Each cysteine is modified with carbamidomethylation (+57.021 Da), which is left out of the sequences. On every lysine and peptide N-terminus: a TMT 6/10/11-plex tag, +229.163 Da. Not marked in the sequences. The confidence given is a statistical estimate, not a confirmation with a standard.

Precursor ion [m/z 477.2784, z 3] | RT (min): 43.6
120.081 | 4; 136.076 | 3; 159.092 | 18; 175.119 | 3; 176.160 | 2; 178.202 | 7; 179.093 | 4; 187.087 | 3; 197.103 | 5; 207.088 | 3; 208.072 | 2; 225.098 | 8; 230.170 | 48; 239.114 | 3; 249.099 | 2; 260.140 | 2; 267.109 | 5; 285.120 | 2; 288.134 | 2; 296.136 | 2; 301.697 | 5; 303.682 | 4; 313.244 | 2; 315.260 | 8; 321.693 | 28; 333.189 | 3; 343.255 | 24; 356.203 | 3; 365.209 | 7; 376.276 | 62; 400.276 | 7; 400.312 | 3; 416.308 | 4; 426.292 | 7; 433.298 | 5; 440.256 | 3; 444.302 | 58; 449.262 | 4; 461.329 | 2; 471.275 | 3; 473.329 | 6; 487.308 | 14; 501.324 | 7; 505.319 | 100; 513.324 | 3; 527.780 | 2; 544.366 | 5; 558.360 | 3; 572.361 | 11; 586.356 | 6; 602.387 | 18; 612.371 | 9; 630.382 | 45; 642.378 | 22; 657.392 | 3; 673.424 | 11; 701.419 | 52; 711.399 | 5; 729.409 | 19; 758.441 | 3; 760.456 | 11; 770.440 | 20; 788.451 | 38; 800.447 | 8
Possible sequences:
#1 TLWASHEK - 90%
#2 LTWASHEK - 10%
These differ by one swap of neighbours.
Taxon: Mus musculus
Peptide ends: one end was not made by the enzyme
Stretches of unproven order: T1-L2
Annotated peaks for the leading candidate: 159.092 -> W immonium, 197.103 -> SH-CO internal, 207.088 -> SH-H2O internal, 225.098 -> SH internal, 230.170 -> whole tag, 239.114 -> HE-CO internal, 249.099 -> HE-H2O internal, 267.109 -> HE internal, 296.136 -> ASH internal, 321.693 -> y3 2+, 356.203 -> y4-H2O 2+, 365.209 -> y4 2+, 376.276 -> y1, 416.308 -> a2, 426.292 -> b2-H2O, 444.302 -> b2, 471.275 -> prec-H2O 3+, 487.308 -> y2-H2O, 505.319 -> y2, 527.780 -> b7 2+, 602.387 -> a3, 612.371 -> b3-H2O, 630.382 -> b3, 642.378 -> y3, 673.424 -> a4, 701.419 -> b4, 711.399 -> y4-H2O, 729.409 -> y4, 760.456 -> a5, 770.440 -> b5-H2O, 788.451 -> b5, 800.447 -> y5

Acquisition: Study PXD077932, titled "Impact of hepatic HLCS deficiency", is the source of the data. The sample originates from Mus musculus. The sample: run type: fraction series; material: liver; genotype: Hlcs floxed; time: 24 h fasted; tmt mix: eGFP-injected control and iCre-injected Hlcs liver knockout; fraction: 4. For digestion, trypsin was used. Peptides were fragmented with HCD and the spectra were recorded on Orbitrap Fusion Lumos.